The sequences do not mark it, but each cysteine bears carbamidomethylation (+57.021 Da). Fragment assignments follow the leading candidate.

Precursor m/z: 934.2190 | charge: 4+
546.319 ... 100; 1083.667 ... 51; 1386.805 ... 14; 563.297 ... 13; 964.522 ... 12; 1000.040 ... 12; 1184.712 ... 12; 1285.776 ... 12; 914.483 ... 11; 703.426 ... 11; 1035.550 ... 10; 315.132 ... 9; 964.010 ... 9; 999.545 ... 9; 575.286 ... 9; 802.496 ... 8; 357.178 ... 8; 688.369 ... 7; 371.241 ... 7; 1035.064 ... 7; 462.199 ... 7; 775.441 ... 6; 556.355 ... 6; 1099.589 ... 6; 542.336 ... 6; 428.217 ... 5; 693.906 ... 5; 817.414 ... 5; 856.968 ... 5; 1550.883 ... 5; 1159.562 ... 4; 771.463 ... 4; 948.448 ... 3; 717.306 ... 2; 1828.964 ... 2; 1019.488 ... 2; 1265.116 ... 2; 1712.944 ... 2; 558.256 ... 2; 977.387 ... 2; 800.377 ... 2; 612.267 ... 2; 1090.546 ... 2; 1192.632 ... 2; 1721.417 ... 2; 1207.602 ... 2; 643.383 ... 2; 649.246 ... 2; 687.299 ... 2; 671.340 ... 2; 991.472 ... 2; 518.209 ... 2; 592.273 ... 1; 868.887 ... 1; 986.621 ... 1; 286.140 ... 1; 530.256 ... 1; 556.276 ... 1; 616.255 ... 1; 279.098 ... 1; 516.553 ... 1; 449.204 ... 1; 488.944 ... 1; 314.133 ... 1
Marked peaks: y3 +PVR at 371.241, y5 +GK at 556.355, y6 +F at 703.426, y7 +V at 802.496, y9 +AL at 986.621, y10 +P at 1083.667, y10^2+ at 542.336, y11 +T at 1184.712, y12 +T at 1285.776, y12^2+ at 643.383, y13 +T at 1386.805, y13^2+ at 693.906, y14^2+ +Y at 775.441, y15 +Y at 1712.944, y15^2+ at 856.968, y16^2+ +D at 914.483, y17^2+ +V at 964.010, y18^2+ +A at 999.545, y19^2+ +A at 1035.064, b3 +INE at 357.178, b4 +A at 428.217, b5 +F at 575.286, b6 +I at 688.369, b7 +E at 817.414, b8 +M at 948.448, b9 +A at 1019.488, b5-NH3 at 558.256, b6-NH3 at 671.340, b7-NH3 at 800.377, DY internal at 279.098, AVD internal at 286.140, NEA internal at 315.132, AVDY internal at 449.204, NEAF internal at 462.199, y18^2+ isotope at 1000.040
Proposed peptides:
#1 INEAFIEMATTEDAQAAVDYYTTTPALVFGKPVR isolated at M+1, probability 75%
#2 INEAFIEMATTEDAQ[Deamidated]AAVDYYTTTPALVFGKPVR, probability 15%
The extra dalton could be deamidation or an isotope peak.
Species: Homo sapiens

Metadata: This one is from Homo sapiens. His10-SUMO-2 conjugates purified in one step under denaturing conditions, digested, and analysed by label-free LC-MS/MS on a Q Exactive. Experimental condition: strain: U2OS; treatment: hydroxyurea; time: 2 h; extract: His10-SUMO-2 conjugate purification (denaturing). Cleavage enzyme: trypsin. The spectra were recorded with HCD fragmentation.